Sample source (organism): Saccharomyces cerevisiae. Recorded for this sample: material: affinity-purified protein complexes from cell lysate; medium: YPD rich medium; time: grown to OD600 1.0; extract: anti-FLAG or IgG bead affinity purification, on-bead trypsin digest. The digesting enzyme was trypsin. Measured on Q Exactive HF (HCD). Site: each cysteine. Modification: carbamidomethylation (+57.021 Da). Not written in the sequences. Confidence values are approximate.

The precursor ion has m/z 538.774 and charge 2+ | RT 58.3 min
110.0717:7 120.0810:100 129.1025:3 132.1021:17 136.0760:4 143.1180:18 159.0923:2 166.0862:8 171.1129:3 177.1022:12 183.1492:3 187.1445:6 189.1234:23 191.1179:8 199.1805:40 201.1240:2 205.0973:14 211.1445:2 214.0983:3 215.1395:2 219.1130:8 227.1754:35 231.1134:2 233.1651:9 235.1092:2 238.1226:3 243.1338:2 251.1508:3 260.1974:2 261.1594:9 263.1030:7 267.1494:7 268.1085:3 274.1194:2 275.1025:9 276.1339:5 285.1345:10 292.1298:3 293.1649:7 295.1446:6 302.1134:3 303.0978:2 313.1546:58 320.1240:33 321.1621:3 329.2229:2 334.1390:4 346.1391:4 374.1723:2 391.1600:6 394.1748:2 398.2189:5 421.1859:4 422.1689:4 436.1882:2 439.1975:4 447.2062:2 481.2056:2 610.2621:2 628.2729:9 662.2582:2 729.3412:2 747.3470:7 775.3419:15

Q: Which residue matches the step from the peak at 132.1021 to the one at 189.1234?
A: Observed difference: 57.0213. Matching residue: glycine (G). Residue mass: 57.0215.

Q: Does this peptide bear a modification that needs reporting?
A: Negative.

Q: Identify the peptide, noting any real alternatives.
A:
* FHLDDFIGL - very high

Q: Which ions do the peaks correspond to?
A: imm. H 110.0717, imm. F 120.0810, y1 132.1021, y2-H2O 171.1129, y2 189.1234, b2 285.1345, b3 398.2189, internal HLDD 481.2056, b5-H2O 610.2621, b5 628.2729, a6 747.3470, b6 775.3419

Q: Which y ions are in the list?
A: y1 and y2.

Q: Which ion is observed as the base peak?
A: The peak at m/z 120.0810 is the ion imm. F, which here means the immonium ion of phenylalanine.

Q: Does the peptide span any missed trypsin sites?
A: It has none.